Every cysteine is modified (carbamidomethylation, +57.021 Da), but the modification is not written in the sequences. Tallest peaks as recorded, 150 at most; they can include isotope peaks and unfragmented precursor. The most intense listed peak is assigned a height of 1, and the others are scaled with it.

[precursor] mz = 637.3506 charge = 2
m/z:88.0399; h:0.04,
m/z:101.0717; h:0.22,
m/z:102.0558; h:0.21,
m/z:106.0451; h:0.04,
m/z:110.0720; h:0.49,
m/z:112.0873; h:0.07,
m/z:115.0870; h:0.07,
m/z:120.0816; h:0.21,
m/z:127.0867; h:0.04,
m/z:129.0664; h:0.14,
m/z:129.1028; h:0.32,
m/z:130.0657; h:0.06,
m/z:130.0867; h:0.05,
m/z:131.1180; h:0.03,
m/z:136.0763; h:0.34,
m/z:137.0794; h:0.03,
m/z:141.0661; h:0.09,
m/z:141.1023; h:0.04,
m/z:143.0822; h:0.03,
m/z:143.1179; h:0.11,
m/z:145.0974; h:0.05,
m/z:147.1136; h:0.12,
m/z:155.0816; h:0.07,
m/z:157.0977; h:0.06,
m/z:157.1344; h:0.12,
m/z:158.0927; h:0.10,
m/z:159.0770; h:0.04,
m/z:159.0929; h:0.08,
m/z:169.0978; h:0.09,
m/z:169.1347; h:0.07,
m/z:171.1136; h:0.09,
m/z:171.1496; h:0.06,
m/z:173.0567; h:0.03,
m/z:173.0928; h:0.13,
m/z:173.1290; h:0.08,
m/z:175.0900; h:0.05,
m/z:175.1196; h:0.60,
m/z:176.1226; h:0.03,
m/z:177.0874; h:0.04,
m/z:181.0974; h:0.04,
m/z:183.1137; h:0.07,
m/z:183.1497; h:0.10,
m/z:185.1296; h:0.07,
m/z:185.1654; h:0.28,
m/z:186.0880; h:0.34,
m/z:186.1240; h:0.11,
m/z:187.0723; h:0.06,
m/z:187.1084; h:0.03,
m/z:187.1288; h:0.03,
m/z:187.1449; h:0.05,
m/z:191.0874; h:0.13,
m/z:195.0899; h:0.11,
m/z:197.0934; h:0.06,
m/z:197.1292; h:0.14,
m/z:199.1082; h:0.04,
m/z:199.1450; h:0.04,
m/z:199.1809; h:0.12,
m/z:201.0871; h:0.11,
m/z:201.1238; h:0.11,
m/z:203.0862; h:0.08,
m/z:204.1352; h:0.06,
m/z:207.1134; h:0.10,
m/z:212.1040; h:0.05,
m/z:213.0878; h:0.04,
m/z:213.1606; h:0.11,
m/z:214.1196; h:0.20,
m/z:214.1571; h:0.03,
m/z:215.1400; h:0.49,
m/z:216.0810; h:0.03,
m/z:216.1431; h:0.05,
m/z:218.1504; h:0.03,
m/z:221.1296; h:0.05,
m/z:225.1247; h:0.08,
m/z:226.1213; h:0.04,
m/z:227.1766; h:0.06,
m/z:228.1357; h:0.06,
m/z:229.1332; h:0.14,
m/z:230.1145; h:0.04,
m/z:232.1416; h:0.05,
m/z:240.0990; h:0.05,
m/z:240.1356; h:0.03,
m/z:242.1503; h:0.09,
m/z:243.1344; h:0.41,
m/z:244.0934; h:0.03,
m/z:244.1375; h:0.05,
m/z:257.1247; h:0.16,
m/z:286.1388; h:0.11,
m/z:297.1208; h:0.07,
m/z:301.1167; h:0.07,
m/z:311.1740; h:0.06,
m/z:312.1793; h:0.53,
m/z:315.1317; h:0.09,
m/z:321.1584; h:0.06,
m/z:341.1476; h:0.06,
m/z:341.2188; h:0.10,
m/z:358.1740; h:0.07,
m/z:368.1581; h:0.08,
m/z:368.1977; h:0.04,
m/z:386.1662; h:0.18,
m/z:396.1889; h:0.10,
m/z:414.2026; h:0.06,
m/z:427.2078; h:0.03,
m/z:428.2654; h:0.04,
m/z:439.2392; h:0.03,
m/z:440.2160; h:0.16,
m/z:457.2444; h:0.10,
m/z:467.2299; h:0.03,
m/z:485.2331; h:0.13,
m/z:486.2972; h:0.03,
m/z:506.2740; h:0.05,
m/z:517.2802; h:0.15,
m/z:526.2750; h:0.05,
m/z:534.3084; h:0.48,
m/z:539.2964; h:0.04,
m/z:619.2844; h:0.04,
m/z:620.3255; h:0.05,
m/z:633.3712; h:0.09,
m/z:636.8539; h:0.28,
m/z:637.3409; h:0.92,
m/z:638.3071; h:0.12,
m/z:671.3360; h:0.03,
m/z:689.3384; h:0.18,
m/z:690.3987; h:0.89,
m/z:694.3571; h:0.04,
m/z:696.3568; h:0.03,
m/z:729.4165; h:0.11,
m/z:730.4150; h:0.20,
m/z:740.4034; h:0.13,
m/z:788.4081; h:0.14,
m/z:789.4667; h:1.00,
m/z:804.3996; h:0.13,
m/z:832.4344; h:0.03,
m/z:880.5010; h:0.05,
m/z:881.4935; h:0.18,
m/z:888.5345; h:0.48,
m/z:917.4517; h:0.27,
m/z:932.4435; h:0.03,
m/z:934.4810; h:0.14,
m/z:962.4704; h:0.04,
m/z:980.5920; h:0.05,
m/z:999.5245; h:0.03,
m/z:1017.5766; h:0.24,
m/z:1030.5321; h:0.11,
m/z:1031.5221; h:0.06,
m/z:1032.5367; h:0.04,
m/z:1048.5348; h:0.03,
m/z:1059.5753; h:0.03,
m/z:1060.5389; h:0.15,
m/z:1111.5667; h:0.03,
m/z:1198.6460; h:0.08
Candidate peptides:
* AGGAEVVGVPVYR | 0.99
Modifications: none | Elemental formula: C57H92N16O17 | Theoretical neutral mass: 1272.6826 Da | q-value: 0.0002 | Measured neutral mass: 1272.687 Da
Ions assigned: 789.4667 y7 | 690.3987 y6 | 175.1196 y1 | 888.5345 y8 | 534.3084 y4 | 186.0880 b3 | 136.0763 Y immonium | 1017.5766 y9 | 101.0717 a2 | 102.0558 E immonium | 386.1662 b5 | 257.1247 b4 | 517.2802 y4-NH3 | 129.0664 b2 | 485.2331 b6 | 740.4034 b9 | 457.2444 a6 | 158.0927 a3 | 315.1317 internal GGAE | 633.3712 y5 | 368.1581 b5-H2O | 112.0873 R-NH3 immonium | 358.1740 a5 | 321.1584 y2-NH3 | 137.0794 Y immonium iso1 | 176.1226 y1 iso1 | 467.2299 b6-H2O

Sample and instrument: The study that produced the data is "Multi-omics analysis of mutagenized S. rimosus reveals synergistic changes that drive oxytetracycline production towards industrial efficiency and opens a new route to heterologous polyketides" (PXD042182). Origin (species): Streptomyces rimosus subsp. rimosus. Multi-omics comparison of wild-type Streptomyces rimosus with a classical-mutagenesis oxytetracycline hyperproducer, and a derivative in which the oxytetracycline cluster was deleted, grown in mannitol minimal medium. Label-free proteomes were taken during the oxytetracycline production phase (24 h) in biological triplicates. The runs here are MaxQuant peak-list partitions that each contain spectra from all samples. Sample details: material: cells. Protein digestion was performed with trypsin. Data were collected on Q Exactive HF. Fragment m/z values are singly charged equivalents where a charge could be assigned, and as recorded otherwise.